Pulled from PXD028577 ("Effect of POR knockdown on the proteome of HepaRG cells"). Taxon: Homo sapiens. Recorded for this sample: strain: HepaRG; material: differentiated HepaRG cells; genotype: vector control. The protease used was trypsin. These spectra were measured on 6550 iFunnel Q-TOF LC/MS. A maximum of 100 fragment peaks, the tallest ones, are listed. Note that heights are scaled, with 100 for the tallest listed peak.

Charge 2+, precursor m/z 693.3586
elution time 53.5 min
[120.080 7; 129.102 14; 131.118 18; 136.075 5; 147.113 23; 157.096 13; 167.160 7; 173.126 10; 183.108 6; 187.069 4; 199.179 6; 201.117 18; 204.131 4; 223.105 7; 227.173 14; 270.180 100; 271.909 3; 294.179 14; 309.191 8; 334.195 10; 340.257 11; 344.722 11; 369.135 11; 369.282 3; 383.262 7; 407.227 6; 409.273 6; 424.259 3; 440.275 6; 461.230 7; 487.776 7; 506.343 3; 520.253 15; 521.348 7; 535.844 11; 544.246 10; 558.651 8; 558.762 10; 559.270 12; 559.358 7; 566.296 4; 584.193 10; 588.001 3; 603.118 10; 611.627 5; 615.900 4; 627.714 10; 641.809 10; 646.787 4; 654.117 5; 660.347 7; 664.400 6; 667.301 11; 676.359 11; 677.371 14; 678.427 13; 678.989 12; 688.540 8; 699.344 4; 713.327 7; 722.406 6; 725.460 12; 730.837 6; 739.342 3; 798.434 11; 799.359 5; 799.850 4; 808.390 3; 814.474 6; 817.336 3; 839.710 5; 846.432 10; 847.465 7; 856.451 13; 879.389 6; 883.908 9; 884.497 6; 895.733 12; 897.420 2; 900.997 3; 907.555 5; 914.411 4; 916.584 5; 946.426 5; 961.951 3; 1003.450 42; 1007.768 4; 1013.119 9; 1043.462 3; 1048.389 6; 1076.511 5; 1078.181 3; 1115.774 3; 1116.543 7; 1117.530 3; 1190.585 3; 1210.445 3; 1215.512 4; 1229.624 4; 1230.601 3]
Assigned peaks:
ion	m/z
immonium F	120.080
a1	129.102
y1	147.113
b1	157.096
b2	270.180
y2	294.179
b3	383.262
y10^2+	558.762
y7	799.359
y8	946.426
y9	1003.450
y10	1116.543
y11	1229.624
Assignment: [+43.0058]-LLLGFSDAMTFK (confidence 45%); else [+43.0058]-ILLGFSDAMTFK (confidence 45%)
Observed mass: 1384.703 Da